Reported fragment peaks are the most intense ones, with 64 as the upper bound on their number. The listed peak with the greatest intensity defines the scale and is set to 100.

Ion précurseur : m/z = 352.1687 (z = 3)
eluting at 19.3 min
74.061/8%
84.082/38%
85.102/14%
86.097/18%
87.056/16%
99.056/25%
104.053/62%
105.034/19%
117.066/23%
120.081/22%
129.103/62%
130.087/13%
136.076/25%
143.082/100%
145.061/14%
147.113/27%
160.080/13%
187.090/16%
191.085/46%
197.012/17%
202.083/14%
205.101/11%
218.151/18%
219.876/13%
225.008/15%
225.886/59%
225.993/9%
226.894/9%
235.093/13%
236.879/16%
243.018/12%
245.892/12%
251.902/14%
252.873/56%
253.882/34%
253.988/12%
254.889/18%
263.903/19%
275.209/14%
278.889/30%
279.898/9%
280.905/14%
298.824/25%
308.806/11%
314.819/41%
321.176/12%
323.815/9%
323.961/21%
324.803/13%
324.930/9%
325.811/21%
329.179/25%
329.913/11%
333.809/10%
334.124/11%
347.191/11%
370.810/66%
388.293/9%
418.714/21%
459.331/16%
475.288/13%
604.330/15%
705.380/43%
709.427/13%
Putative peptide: SMMTEKEAK [99%]
Modified residues: none
Formula: C42H75N11O16S2
Calculated mass: 1053.4835 Da
Intensity explained: 28%
Cleavages seen: 7 of 8
Observed mass: 1053.484 Da
Order not fixed by the main ion series: S1-M2
Marked peaks:
  104.053 M immonium
  129.103 y1-18
  191.085 a2
  705.380 y6
  84.082 K-17 immonium
  147.113 y1
  329.179 y3-18
  418.714 y7(2+)
  218.151 y2
  604.330 y5
  130.087 y1-17
  475.288 y4
  347.191 y3
  74.061 y1(2+)

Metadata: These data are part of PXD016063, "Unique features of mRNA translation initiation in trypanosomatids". The study covers Leishmania tarentolae and Trypanosoma cruzi strain CL Brener. The proteins underwent trypsin digestion. Spectra from Q Exactive.